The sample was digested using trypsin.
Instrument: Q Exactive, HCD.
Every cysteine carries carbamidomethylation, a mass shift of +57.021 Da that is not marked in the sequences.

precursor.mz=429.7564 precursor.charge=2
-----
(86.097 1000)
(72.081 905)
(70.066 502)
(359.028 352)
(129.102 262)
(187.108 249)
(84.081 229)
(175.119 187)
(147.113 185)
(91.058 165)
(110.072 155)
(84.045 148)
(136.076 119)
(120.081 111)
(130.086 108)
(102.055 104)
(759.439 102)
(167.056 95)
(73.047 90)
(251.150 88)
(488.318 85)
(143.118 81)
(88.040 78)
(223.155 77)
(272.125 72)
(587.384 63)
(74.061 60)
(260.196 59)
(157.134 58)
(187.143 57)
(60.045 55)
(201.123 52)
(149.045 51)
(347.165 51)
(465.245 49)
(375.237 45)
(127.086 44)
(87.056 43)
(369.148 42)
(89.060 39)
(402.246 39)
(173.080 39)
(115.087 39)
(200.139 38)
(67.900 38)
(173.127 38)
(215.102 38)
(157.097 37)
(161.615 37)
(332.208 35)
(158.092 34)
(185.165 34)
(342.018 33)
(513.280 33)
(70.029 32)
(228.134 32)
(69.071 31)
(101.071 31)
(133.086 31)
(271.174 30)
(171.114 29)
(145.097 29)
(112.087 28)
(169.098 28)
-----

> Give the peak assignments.
- imm(S), 60.045
- imm(V), 72.081
- imm(L/I), 86.097
- imm(D), 88.040
- imm(R-NH3), 112.087
- a2, 129.102
- b2, 157.097
- y1-NH3, 158.092
- y1, 175.119
- y2-NH3, 271.174
- b3, 272.125
- y3, 375.237
- y4, 488.318
- y5, 587.384
- y7, 759.439

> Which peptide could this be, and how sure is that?
1) VGDVISLR - very strong